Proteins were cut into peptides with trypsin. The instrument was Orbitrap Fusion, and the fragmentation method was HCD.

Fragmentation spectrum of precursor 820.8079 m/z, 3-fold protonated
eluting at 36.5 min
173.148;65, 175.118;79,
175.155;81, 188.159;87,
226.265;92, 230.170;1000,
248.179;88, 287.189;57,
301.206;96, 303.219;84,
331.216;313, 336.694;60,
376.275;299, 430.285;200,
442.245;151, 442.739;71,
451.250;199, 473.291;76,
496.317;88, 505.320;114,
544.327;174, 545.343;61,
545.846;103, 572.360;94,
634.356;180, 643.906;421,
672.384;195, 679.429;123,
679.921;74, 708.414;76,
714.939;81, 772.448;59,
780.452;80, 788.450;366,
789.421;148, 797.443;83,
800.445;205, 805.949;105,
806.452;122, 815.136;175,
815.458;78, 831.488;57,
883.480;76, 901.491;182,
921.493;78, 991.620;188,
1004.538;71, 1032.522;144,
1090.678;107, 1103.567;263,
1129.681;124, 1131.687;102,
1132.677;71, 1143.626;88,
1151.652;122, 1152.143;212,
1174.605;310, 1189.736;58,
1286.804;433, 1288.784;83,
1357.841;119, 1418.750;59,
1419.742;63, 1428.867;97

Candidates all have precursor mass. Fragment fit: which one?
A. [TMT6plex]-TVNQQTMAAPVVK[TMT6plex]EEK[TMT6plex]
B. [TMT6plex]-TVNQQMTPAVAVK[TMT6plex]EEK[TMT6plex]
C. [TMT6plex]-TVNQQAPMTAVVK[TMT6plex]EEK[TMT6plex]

A

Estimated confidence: very strong, 99%
Ions assigned:
- y1, 376.275
- y2, 505.320
- y3, 634.356
- y4, 991.620
- y4^2, 496.317
- y5, 1090.678
- y5^2, 545.846
- y6, 1189.736
- y7, 1286.804
- y7^2, 643.906
- y8, 1357.841
- y8^2, 679.429
- y9, 1428.867
- y9^2, 714.939
- y10^2, 780.452
- b1, 331.216
- b2, 430.285
- b3, 544.327
- b4, 672.384
- b5, 800.445
- b6, 901.491
- b7, 1032.522
- b8, 1103.567
- b9, 1174.605
- b6-H2O, 883.480
- a1, 303.219
- a5, 772.448
- a7, 1004.538
- parent-NH3^3, 815.136
- cleaved tag, 230.170